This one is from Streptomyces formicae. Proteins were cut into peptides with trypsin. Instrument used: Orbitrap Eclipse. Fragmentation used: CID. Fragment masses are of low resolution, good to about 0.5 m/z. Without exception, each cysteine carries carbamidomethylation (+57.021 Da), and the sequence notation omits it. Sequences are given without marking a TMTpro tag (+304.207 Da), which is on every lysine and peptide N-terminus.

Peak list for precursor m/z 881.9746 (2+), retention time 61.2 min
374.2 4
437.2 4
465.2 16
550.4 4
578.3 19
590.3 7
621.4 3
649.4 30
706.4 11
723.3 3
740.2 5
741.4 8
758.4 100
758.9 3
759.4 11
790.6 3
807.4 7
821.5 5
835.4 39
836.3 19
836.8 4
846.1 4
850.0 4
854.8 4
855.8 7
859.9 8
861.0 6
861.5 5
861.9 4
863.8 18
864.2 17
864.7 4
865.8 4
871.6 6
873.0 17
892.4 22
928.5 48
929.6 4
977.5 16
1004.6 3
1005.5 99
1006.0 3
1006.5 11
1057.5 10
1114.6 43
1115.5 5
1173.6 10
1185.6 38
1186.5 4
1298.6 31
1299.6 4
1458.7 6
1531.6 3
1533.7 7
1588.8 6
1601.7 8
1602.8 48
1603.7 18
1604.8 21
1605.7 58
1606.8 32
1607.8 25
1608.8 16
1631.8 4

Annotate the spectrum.
m/z 437.2: a1
m/z 465.2: b1
m/z 550.4: a2
m/z 578.3: b2
m/z 590.3: y6
m/z 621.4: a3
m/z 649.4: b3
m/z 706.4: b4
m/z 741.4: y8-17
m/z 758.4: y8
m/z 807.4: a5
m/z 835.4: b5
m/z 836.3: b5 isotope
m/z 871.6: y9
m/z 873.0: p-18(2+)
m/z 892.4: b6
m/z 928.5: y10
m/z 929.6: y10 isotope
m/z 977.5: a7
m/z 1005.5: b7
m/z 1057.5: y11
m/z 1114.6: y12
m/z 1115.5: y12 isotope
m/z 1173.6: b9
m/z 1185.6: y13
m/z 1186.5: y13 isotope
m/z 1298.6: y14
m/z 1299.6: y14 isotope
m/z 1588.8: b14

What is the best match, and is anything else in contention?
CLAGEGIPAGGTISR, probability 99%

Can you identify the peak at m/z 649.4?
What appears at m/z 649.4 is b3, namely the first 3 residues (CLA), charge 1+.